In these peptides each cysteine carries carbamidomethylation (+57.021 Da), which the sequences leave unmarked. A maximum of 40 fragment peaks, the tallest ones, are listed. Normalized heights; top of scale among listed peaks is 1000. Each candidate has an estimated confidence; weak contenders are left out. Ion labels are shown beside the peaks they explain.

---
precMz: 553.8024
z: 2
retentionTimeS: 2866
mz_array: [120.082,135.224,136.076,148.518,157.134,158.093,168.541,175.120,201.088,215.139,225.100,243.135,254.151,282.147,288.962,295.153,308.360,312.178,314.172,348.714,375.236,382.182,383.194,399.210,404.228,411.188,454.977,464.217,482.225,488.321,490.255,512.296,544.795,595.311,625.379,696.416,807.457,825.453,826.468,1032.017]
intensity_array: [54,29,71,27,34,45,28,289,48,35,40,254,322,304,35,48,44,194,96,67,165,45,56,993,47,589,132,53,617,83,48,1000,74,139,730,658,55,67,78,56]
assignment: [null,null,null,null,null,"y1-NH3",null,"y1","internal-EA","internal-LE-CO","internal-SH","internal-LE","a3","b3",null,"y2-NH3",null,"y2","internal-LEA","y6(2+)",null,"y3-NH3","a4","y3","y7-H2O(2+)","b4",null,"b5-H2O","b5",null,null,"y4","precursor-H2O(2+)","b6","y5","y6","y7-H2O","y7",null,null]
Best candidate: [Gln->pyro-Glu]-QGLEALLSHR (prob. 99%)
Modified residues: cyclisation to pyroglutamate on the N-terminus; Monoisotopic mass: 1105.5880 Da; Precursor error: +2.0 ppm; Matched intensity: 89%; Backbone bonds with an ion: 7 of 9; Observed mass: 1105.590 Da; Order taken from the database: Q1-L3

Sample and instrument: In terms of species, the sample is from Homo sapiens. Fragmentation mode: HCD.